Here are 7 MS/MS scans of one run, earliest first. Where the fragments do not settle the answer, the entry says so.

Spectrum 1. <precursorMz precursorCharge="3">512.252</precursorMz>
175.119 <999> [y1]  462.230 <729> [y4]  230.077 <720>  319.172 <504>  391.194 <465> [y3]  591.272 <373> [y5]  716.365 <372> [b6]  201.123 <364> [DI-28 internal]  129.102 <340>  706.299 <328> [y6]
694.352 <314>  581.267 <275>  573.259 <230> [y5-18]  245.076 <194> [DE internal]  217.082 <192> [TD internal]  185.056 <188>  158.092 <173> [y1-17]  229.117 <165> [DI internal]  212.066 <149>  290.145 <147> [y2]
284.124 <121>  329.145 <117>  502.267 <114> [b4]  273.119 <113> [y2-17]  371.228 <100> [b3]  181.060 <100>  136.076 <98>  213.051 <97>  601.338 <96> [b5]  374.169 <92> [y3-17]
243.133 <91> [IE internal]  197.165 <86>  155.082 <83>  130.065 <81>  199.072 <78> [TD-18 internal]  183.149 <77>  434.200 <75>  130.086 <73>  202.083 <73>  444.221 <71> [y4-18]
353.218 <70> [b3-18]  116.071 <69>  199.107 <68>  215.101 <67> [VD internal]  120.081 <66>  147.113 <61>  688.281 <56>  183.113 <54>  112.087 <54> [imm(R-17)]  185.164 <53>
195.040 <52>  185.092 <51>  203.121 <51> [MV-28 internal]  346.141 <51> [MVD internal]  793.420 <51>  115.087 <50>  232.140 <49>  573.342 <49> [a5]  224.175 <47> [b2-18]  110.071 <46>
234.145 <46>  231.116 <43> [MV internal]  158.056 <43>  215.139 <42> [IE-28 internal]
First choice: KIEMVDIDEATDR - 0.99

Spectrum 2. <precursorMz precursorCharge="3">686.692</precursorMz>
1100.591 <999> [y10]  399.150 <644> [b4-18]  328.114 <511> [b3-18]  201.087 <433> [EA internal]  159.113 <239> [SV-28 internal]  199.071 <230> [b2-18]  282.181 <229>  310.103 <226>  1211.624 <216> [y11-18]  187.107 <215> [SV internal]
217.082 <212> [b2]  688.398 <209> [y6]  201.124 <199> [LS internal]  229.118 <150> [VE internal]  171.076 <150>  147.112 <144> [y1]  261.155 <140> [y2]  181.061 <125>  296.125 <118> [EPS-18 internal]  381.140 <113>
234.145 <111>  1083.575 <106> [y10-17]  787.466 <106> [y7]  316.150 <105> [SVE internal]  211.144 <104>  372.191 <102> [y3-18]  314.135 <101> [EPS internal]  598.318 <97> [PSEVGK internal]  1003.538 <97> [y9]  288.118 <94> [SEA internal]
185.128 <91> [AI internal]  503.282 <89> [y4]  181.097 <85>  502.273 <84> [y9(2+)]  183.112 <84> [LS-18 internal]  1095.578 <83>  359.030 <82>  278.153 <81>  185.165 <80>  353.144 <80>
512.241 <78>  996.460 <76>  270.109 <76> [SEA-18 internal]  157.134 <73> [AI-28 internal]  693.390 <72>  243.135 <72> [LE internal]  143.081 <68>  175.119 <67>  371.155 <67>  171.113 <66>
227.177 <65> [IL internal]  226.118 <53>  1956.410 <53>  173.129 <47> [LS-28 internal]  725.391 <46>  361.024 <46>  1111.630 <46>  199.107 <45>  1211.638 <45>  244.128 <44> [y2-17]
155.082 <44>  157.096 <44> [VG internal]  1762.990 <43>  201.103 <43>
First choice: ESEAILSVEPSEVGKLENK - 0.90

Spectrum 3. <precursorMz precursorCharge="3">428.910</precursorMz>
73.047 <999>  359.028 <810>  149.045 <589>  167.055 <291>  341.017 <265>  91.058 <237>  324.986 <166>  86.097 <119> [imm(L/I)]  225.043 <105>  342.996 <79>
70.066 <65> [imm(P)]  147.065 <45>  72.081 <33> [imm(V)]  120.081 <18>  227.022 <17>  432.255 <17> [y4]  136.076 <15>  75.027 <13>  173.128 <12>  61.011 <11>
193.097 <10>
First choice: VSIVEDIPGVTR - 0.60; or anything else - 0.40

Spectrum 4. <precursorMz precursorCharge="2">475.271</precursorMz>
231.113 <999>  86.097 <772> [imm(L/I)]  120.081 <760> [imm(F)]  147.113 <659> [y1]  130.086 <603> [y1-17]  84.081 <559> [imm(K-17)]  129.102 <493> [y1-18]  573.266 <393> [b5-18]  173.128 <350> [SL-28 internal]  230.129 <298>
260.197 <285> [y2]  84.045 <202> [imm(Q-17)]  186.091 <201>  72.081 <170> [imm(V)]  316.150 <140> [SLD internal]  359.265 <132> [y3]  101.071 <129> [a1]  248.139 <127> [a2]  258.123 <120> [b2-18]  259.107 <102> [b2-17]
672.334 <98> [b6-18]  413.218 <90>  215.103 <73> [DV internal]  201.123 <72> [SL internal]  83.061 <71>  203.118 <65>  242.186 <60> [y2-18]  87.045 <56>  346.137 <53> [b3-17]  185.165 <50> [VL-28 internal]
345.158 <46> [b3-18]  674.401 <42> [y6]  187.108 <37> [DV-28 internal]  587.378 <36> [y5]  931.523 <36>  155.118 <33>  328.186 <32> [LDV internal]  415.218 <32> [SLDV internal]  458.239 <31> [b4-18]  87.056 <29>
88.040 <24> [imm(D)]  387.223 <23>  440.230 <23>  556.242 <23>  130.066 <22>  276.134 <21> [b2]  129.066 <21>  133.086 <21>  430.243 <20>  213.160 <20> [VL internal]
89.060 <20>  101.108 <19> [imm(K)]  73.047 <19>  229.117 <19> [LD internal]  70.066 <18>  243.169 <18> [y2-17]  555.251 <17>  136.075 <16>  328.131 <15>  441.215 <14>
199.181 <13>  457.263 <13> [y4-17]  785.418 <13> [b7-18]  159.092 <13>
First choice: QFSLDVLK - 0.99

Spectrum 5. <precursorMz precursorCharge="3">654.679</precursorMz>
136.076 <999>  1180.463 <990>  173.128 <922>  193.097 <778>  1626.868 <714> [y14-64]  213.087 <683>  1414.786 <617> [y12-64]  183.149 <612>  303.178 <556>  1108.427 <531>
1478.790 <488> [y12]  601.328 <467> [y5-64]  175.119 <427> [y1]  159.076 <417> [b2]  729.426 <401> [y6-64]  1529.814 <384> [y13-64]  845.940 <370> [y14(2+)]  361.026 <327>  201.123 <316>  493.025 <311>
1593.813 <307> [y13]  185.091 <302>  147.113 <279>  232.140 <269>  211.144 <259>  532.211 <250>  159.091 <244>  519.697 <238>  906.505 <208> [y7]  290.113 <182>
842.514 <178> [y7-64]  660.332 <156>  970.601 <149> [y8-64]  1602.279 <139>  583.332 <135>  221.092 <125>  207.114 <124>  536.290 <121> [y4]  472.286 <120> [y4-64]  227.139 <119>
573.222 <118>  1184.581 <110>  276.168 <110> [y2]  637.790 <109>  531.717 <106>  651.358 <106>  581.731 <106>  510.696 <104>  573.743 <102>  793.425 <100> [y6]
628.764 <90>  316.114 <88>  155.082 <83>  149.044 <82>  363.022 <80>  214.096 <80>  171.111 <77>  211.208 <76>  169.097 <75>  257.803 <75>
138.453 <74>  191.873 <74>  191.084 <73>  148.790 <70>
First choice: SALPDLSDEKLKELM[Oxidation]TR - 0.90

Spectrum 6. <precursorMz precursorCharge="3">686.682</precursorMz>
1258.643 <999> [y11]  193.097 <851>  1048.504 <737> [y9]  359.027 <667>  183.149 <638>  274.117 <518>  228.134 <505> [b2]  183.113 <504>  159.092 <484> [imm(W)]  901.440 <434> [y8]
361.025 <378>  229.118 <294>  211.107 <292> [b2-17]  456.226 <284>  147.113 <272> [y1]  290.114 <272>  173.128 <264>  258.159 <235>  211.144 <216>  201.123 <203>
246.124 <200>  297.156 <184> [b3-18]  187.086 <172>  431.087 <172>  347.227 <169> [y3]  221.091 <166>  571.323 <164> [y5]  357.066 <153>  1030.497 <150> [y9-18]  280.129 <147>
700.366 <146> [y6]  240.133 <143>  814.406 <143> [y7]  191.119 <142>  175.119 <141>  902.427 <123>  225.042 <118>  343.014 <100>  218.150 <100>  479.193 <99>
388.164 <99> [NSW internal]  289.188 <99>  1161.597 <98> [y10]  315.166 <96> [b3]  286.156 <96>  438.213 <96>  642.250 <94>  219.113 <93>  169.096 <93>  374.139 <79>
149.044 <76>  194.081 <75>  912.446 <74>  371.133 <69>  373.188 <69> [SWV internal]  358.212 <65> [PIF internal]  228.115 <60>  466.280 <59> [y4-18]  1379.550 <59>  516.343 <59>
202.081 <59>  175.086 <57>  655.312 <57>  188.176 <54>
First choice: LNSWVEAPIFSNESHSLK - 0.99

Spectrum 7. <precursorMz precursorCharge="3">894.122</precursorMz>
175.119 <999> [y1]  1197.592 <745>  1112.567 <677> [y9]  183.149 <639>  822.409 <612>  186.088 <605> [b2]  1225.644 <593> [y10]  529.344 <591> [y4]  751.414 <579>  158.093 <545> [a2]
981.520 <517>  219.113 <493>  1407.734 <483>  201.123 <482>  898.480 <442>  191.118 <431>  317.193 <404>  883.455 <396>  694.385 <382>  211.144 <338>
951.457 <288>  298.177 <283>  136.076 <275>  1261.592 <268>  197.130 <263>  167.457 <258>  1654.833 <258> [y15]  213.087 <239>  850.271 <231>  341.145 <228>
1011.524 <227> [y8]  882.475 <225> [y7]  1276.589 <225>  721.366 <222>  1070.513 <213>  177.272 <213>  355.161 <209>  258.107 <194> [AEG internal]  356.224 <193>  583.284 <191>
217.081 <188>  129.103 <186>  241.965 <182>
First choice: NAQDGVSLIQTAEGALTETHDILQR - 0.90

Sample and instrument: The specimen is from Priestia megaterium NBRC 15308 = ATCC 14581. Sample conditions: strain: NBRC 15308 (ATCC 14581). Enzymatic digestion was performed using trypsin. Instrument | Q Exactive.